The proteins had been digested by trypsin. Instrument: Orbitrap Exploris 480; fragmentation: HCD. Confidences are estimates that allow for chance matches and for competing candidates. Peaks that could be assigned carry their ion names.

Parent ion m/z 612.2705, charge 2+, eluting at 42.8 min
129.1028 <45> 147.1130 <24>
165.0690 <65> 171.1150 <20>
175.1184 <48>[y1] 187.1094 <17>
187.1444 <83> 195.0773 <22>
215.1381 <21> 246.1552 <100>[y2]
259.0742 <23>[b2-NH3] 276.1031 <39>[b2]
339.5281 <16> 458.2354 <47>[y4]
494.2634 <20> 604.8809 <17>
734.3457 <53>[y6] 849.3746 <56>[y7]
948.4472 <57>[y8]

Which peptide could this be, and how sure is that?
M(ox)QVDFEPDAR
Posterior probability: 0.99

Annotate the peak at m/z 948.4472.
m/z 948.4472 is identified as y8, representing the last 8 residues (VDFEPDAR), charge 1+.

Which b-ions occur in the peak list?
b2.

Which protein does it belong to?
Ribosome-associated heat shock protein (hslR, Q1LPN8), residues 1 to 10.

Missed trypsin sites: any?
No.